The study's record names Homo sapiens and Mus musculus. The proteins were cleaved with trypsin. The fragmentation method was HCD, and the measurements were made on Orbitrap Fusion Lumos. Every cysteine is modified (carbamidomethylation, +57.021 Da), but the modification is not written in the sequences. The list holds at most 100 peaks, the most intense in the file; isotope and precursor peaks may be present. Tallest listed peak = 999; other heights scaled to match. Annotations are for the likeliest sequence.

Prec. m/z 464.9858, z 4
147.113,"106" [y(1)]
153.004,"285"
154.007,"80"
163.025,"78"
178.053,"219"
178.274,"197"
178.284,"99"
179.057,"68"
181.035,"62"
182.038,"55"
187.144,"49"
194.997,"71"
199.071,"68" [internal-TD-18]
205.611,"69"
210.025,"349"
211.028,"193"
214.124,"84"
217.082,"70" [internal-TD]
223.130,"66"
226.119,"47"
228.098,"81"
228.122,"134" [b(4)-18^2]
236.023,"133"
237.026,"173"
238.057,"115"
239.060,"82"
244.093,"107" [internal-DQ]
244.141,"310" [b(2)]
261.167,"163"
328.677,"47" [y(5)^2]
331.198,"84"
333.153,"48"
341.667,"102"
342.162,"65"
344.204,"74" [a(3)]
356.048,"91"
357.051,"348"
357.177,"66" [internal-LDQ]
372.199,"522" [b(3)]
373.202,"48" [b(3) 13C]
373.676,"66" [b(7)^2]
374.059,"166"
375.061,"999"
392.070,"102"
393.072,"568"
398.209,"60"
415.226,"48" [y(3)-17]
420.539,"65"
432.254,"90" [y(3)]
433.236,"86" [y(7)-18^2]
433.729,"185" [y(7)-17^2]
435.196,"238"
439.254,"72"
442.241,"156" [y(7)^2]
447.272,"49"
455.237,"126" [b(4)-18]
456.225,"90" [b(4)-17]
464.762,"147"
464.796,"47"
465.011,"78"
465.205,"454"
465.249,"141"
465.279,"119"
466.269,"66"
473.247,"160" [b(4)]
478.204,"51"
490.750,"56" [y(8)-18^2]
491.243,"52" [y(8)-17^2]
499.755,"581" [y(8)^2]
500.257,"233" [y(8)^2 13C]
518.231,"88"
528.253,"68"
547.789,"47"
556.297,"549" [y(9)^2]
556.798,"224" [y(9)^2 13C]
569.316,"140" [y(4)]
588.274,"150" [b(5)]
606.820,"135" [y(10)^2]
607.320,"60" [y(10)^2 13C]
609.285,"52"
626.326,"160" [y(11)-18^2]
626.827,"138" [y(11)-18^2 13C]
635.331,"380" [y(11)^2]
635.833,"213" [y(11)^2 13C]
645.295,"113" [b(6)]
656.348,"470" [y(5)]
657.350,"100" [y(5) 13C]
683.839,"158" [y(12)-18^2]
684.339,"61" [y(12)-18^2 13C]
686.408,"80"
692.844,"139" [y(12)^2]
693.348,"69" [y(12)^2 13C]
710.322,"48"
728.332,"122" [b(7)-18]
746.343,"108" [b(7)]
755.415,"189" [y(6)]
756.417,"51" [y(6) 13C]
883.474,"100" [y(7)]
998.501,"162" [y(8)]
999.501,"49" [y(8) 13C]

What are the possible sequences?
{"RSQTDGTLDQVSHREK": "very strong, 99%"}

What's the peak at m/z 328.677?
m/z 328.677 represents y(5)^2, namely the last 5 residues (SHREK), charge 2+.

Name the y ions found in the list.
y1, y3, y4, y5, y6, y7, y8, y9, y10, y11 and y12.